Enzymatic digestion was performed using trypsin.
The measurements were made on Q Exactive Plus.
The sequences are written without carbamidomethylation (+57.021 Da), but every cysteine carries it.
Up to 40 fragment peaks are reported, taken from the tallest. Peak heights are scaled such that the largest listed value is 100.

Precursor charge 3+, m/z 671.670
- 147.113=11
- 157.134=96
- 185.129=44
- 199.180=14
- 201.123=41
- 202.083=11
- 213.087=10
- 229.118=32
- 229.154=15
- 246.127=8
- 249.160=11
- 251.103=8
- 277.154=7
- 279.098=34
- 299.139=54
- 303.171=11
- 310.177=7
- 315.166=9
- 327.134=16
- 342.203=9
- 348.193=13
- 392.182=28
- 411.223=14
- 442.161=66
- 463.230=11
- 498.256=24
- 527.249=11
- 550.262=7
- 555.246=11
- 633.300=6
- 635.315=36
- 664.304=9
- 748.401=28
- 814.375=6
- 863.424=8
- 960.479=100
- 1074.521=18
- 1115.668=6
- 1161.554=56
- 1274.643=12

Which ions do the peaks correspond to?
{"y1 +K": 147.113, "y2 +Y": 310.177, "y3 +T": 411.223, "y4 +S": 498.256, "y5 +H": 635.315, "y6 +I": 748.401, "y7 +D": 863.424, "y8 +P": 960.479, "y9 +N": 1074.521, "y10 +S": 1161.554, "y11 +I": 1274.643, "b2 +AL": 185.129, "b3 +Y": 348.193, "a2": 157.134, "internal IS": 201.123, "internal SN": 202.083, "internal PD": 213.087, "internal DL": 229.118, "internal LY-CO": 249.160, "internal YD-CO": 251.103, "internal LY": 277.154, "internal YD": 279.098, "internal YY-CO": 299.139, "internal ISN": 315.166, "internal YY": 327.134, "internal DLI": 342.203, "internal YDL": 392.182, "internal YYD": 442.161, "internal PDIH": 463.230, "internal PDIHS": 550.262, "internal LYYD": 555.246}

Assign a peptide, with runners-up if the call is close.
ALYYDLISNPDIHSTYK
Assignment confidence: 99%

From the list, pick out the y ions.
y1, y2, y3, y4, y5, y6, y7, y8, y9, y10 and y11.

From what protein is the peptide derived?
Serpin family F member 1 (SERPINF1, A0A8C0PWC9), residues 107 to 123.

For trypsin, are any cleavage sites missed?
No missed sites.